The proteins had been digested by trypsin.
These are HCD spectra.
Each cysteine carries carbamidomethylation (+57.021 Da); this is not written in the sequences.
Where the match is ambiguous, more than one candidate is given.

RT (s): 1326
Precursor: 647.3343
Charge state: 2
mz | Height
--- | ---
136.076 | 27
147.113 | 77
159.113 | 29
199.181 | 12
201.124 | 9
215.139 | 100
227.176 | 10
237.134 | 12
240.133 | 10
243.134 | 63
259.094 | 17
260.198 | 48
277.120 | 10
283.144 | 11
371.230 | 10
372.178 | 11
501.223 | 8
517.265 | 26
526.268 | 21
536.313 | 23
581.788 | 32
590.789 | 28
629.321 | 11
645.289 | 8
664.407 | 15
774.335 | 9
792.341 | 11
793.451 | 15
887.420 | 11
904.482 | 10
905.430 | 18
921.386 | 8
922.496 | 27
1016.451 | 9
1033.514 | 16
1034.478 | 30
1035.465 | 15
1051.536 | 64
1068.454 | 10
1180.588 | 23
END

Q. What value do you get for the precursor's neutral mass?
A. Computed: 1292.654 Da. Method: (m/z − 1.00728) × 2.

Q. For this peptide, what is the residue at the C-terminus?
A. Lysine, symbol K.

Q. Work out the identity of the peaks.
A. y1 +K = 147.113; y2 +I = 260.198; y4 +FE = 536.313; y5 +K = 664.407; y6 +E = 793.451; y7 +E = 922.496; y8 +E = 1051.536; y8++ = 526.268; y9 +E = 1180.588; y9++ = 590.789; b2 +LE = 243.134; b3 +E = 372.178; b4 +E = 501.223; b7 +EKF = 905.430; b8 +E = 1034.478; y3-H2O = 371.230; y7-H2O = 904.482; y8-H2O = 1033.514; y8-H2O++ = 517.265; y9-H2O++ = 581.788; b7-H2O = 887.420; b8-H2O = 1016.451; a2 = 215.139; int EE = 259.094; int FE = 277.120

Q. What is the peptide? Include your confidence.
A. LEEEEKFEIK (confident)

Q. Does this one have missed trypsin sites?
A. 1, namely after K6.